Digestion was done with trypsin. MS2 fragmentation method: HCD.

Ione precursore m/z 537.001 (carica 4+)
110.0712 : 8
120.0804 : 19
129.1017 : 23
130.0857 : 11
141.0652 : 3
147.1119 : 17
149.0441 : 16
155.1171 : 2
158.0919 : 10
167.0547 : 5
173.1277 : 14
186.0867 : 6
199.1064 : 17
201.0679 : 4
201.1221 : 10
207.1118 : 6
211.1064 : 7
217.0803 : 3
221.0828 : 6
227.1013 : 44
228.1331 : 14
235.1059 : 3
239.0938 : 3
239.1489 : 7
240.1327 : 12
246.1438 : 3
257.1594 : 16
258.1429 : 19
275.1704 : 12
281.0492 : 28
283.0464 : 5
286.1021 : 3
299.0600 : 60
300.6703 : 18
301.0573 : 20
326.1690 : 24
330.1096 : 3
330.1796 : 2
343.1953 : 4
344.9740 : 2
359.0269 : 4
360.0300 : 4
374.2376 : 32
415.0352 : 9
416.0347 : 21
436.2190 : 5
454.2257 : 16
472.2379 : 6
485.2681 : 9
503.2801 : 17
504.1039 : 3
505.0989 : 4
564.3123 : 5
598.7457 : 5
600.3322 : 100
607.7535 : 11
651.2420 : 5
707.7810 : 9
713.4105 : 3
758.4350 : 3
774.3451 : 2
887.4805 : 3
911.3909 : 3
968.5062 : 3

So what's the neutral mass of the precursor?
The m/z less the proton mass (1.00728), all multiplied by 4, is 2143.975 Da.

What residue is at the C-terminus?
K, that is, lysine.

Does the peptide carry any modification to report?
The answer is no.

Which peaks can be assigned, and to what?
147.1119 [y1 +K], 275.1704 [y2 +Q], 374.2376 [y3 +V], 503.2801 [y4 +E], 600.3322 [y5 +P], 300.6703 [y5 2+], 713.4105 [y6 +L], 201.1221 [b2 +LS], 911.3909 [b8], 607.7535 [b11 2+ +SSE], 129.1017 [y1-H2O], 130.0857 [y1-NH3], 257.1594 [y2-H2O], 258.1429 [y2-NH3], 485.2681 [y4-H2O], 330.1796 [b3-H2O], 598.7457 [b11-H2O 2+], 707.7810 [b13-H2O 2+], 173.1277 [a2], 199.1064 [internal PE-CO], 207.1118 [internal SF-CO], 217.0803 [internal SE], 227.1013 [internal PE], 228.1331 [internal VQ], 235.1059 [internal SF], 326.1690 [internal PEV], 454.2257 [internal PEVQ], 110.0712 [immonium H], 120.0804 [immonium F]

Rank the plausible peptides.
LSFSHSDHSSEMSLPEVQK (high)

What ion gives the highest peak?
The peak at m/z 600.3322 belongs to y5, i.e. the last 5 residues (PEVQK), charge 1+.

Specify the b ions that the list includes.
b2, b8 and b11.

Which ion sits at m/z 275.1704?
What appears at m/z 275.1704 is y2, namely the last 2 residues (QK), charge 1+.

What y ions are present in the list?
y1, y2, y3, y4, y5 and y6.